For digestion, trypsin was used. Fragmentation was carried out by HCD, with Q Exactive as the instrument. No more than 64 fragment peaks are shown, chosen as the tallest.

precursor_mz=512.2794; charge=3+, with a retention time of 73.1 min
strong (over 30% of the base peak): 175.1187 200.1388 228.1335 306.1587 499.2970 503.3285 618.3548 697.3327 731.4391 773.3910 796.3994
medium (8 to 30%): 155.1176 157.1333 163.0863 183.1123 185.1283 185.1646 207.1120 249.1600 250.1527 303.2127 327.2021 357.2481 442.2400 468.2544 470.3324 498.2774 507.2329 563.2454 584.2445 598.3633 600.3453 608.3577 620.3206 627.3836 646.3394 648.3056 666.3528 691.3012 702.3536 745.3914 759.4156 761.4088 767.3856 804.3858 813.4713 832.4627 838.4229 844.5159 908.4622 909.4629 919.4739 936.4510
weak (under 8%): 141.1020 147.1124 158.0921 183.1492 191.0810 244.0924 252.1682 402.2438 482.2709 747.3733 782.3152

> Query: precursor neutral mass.
First m/z − 1.00728, then × 3: 1533.816 Da.

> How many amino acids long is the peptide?
12 residues long.

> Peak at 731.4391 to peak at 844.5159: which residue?
The peaks are 113.0768 apart, matching leucine or isoleucine (L/I) with residue mass 113.0841.

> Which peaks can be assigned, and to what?
y1 +R = 175.1187, y2 +K = 303.2127, y4 +SL = 503.3285, y4^2 = 252.1682, y5 +D = 618.3548, y6 +I = 731.4391, y7 +I = 844.5159, y10^2 +KDQ = 608.3577, b1 +(+43.01)-F = 191.0810, b4 +EKD = 563.2454, b5 +Q = 691.3012, b6 +I = 804.3858, y1-NH3 = 158.0921, y3-NH3^2 = 200.1388, y5-H2O = 600.3453, a1 = 163.0863

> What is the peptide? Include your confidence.
(+43.01)-FEKDQIIDSLKR
Match confidence: 0.85

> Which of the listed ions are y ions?
y1, y2, y4, y5, y6, y7 and y10.